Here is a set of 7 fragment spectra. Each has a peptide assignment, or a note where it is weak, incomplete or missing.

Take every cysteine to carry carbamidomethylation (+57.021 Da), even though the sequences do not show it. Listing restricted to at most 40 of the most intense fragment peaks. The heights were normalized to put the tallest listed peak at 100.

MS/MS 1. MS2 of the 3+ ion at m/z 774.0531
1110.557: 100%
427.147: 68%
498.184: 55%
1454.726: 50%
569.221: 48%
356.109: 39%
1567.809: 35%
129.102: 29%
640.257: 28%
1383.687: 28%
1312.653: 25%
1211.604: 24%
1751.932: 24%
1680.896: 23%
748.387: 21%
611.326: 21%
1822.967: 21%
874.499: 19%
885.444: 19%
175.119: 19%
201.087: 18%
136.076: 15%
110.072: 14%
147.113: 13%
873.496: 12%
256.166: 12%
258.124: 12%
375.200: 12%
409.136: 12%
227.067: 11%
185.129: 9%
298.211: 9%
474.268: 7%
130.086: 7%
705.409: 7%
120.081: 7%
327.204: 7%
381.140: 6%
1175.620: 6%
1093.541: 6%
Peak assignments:
175.119,y(1) +R
375.200,y(3) +AE
474.268,y(4) +V
611.326,y(5) +H
748.387,y(6) +H
885.444,y(7) +H
1110.557,y(9) +PQ
1211.604,y(10) +T
1312.653,y(11) +T
1383.687,y(12) +A
1454.726,y(13) +A
1567.809,y(14) +L
1680.896,y(15) +L
1751.932,y(16) +A
1822.967,y(17) +A
227.067,b(2) +[Gln->pyro-Glu]-QD
356.109,b(3) +E
427.147,b(4) +A
498.184,b(5) +A
569.221,b(6) +A
640.257,b(7) +A
409.136,b(4)-H2O
185.129,internal AL
201.087,internal EA
256.166,internal AAL
298.211,internal ALL
327.204,internal AAAL
110.072,immonium H
Candidate sequences:
1) [Gln->pyro-Glu]-QDEAAAALLAATTPQHHHVAER: 99%
Molecular formula: C99H154N32O33
Calculated monoisotopic mass: 2319.1356 Da
Intensity explained: 84%
Measured neutral mass: 2319.137 Da

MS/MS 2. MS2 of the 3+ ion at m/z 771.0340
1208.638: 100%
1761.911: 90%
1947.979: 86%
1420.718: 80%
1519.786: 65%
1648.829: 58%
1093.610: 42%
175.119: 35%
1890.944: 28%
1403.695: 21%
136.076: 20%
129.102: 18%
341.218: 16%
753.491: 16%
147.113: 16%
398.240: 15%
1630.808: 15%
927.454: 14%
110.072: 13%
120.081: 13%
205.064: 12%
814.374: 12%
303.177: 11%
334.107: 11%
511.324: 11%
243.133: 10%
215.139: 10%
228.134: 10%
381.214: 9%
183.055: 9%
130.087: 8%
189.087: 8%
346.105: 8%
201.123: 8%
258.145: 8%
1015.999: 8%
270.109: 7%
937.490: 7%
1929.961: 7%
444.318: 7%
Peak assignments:
175.119,y(1) +R
1093.610,y(9)
1208.638,y(10) +D
1420.718,y(12) +PD
1519.786,y(13) +V
1648.829,y(14) +E
1761.911,y(15) +L
1890.944,y(16) +E
1947.979,y(17) +G
1403.695,y(12)-NH3
1630.808,y(14)-H2O
1929.961,y(17)-H2O
346.105,b(3)-H2O
189.087,a(2)
205.064,internal M[Oxidation]G
215.139,internal TL
243.133,internal EL
334.107,internal M[Oxidation]GE
136.076,immonium Y
Candidate sequences:
1) DTM[Oxidation]GELEVPDDRLYGSQTLR: 90%
Molecular formula: C96H155N27O37S
Calculated monoisotopic mass: 2310.0798 Da
Intensity explained: 75%
Measured neutral mass: 2310.080 Da

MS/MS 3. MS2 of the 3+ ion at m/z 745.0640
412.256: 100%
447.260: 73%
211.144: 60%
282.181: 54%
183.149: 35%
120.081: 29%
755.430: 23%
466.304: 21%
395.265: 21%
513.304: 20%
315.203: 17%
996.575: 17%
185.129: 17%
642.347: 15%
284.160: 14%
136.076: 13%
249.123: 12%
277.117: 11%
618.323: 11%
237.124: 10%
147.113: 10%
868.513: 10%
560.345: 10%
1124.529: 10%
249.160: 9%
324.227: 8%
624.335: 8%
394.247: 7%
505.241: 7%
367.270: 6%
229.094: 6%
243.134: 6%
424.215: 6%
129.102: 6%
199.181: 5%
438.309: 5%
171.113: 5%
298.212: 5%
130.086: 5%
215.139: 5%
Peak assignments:
147.113,y(1) +K
315.203,y(3) +PA
412.256,y(4) +P
513.304,y(5) +T
642.347,y(6) +E
755.430,y(7) +L
868.513,y(8) +L
996.575,y(10) +GA
505.241,b(4)
618.323,b(5) +I
1124.529,b(9)
129.102,y(1)-H2O
130.086,y(1)-NH3
394.247,y(4)-H2O
624.335,y(6)-H2O
249.160,a(2)
171.113,internal LG
185.129,internal AL
215.139,internal IT
229.094,internal NN
243.134,internal EL
249.123,internal TF
277.117,internal FE
298.212,internal ALL
120.081,immonium F
136.076,immonium Y
Candidate sequences:
1) LYNNITFEELGALLETPPAK: 99%
Molecular formula: C103H161N23O32
Calculated monoisotopic mass: 2232.1678 Da
Intensity explained: 54%
Measured neutral mass: 2232.170 Da

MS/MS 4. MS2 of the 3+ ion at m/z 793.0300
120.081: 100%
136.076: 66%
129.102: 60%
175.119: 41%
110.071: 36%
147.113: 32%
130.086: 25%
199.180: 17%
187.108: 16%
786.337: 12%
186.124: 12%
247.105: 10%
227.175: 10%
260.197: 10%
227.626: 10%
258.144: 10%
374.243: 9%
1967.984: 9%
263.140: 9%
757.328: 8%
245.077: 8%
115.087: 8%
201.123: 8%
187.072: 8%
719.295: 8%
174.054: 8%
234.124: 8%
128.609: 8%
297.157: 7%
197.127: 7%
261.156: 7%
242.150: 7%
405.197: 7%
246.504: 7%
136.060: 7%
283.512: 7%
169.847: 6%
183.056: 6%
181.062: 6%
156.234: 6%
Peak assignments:
147.113,y(1) +K
374.243,y(3) +LN
261.156,b(2) +LF
719.295,b(11) 2+
129.102,y(1)-H2O
130.086,y(1)-NH3
120.081,immonium F
Candidate sequences:
1) LFCMDECRPVENFGTFLNK: 60%
Measured neutral mass: 2376.068 Da

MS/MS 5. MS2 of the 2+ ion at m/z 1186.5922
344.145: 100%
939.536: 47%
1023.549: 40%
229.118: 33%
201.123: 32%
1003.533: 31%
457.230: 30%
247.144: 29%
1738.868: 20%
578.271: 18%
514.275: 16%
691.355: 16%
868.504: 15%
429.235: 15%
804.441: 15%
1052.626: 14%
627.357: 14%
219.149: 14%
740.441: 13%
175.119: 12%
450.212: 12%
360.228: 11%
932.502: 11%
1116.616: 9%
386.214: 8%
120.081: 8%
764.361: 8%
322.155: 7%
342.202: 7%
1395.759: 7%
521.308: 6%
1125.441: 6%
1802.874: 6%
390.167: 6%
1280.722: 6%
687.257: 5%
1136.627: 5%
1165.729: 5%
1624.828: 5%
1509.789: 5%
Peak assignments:
175.119,y(1) +R
322.155,y(2) +M[Oxidation]
450.212,y(3) +Q
578.271,y(4) +Q
691.355,y(5) +L
804.441,y(6) +L
932.502,y(7) +Q
1003.533,y(8) +A
1116.616,y(9) +I
1802.874,y(15)
229.118,b(2) +DI
344.145,b(3) +D
457.230,b(4) +I
386.214,y(3)-CH4SO
514.275,y(4)-CH4SO
627.357,y(5)-CH4SO
740.441,y(6)-CH4SO
868.504,y(7)-CH4SO
939.536,y(8)-CH4SO
1052.626,y(9)-CH4SO
1395.759,y(12)-CH4SO
1624.828,y(14)-CH4SO
1738.868,y(15)-CH4SO
201.123,a(2)
429.235,a(4)
342.202,internal IDI
Candidate sequences:
1) DIDIINDNDDLIAQLLQQM[Oxidation]R: 99%
Molecular formula: C99H166N28O37S
Calculated monoisotopic mass: 2371.1689 Da
Intensity explained: 77%
Measured neutral mass: 2371.170 Da

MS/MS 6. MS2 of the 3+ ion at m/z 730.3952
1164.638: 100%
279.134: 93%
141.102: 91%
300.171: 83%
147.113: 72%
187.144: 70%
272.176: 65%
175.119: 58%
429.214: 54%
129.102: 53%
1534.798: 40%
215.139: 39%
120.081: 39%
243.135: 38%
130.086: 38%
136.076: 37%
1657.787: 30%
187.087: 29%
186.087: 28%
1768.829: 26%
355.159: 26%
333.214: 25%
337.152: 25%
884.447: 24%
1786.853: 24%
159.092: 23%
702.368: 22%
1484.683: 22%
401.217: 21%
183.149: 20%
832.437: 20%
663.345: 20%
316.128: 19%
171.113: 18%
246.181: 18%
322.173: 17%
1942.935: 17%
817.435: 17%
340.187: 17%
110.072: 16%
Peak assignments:
147.113,y(1) +K
246.181,y(2) +V
333.214,y(3) +S
817.435,y(7)
1164.638,y(10) +PHL
1534.798,y(14)
300.171,b(2) +LW
429.214,b(3) +E
129.102,y(1)-H2O
130.086,y(1)-NH3
272.176,a(2)
401.217,a(3)
110.072,immonium H
159.092,immonium W
Candidate sequences:
1) LWELIGQGQPHLQQLDSVK: 90%
Molecular formula: C99H157N27O29
Calculated monoisotopic mass: 2188.1641 Da
Intensity explained: 42%
Measured neutral mass: 2188.164 Da

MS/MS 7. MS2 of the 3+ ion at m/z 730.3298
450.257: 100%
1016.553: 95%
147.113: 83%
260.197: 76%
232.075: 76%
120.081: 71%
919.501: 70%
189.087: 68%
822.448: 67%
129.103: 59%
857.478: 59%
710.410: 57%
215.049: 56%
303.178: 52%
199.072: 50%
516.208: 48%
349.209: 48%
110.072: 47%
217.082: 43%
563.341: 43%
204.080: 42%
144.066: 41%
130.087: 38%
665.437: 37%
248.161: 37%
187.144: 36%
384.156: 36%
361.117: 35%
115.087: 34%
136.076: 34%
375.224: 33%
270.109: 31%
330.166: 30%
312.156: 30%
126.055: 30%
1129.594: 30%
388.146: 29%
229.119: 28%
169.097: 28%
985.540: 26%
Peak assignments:
147.113,y(1) +K
260.197,y(2) +L
375.224,y(3) +D
232.075,b(2) +AC
361.117,b(3) +E
129.103,y(1)-H2O
130.087,y(1)-NH3
204.080,a(2)
110.072,immonium H
136.076,immonium Y
Candidate sequences:
1) ACEVLSHM[Oxidation]LSSM[Oxidation]CYIDLK: 90%
Molecular formula: C91H149N23O31S4
Calculated monoisotopic mass: 2187.9673 Da
Intensity explained: 27%
Measured neutral mass: 2187.968 Da

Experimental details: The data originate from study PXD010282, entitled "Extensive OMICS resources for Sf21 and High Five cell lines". Species in the dataset: Spodoptera frugiperda and Trichoplusia ni. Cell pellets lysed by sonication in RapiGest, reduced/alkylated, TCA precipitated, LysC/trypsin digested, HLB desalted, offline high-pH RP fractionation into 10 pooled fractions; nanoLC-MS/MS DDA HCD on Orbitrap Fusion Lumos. The protease here was trypsin. Where isotope peaks gave a fragment's charge, it was converted to its singly charged m/z.